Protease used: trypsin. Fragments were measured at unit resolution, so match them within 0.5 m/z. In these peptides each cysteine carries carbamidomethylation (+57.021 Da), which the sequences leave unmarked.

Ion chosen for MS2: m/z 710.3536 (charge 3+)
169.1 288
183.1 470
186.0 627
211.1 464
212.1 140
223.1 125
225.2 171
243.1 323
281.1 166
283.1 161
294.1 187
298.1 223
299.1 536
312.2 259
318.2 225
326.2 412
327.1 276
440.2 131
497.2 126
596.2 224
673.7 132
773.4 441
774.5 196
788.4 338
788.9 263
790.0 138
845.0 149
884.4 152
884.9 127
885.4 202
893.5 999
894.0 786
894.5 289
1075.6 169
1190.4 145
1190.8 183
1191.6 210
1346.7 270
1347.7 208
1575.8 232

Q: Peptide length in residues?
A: It has 21 residues.

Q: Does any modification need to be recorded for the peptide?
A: Modifications to report: none.

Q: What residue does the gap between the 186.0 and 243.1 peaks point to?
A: The gap amounts to 57.1; the matching residue is glycine (G) at residue mass 57.0.

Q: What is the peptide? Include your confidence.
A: ANGTPITQGVDTSNPTKEGNK
Estimated probability: 0.99
Lower-ranked matches: none

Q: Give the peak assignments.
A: y3 (318.2), y7 (773.4), y10 (1075.6), y11 (1190.4), y13 (1346.7), y13++ (673.7), y15 (1575.8), y15++ (788.4), y16++ (845.0), y17++ (893.5), b2 (186.0), b3 (243.1), y17-H2O++ (884.4), b2-NH3 (169.1), b3-H2O (225.2), b4-H2O (326.2), y11++ or y17+++ (596.2), y7 13C (774.5), y13 13C (1347.7)

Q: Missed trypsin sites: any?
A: Yes, 1; the enzyme did not cut after K17.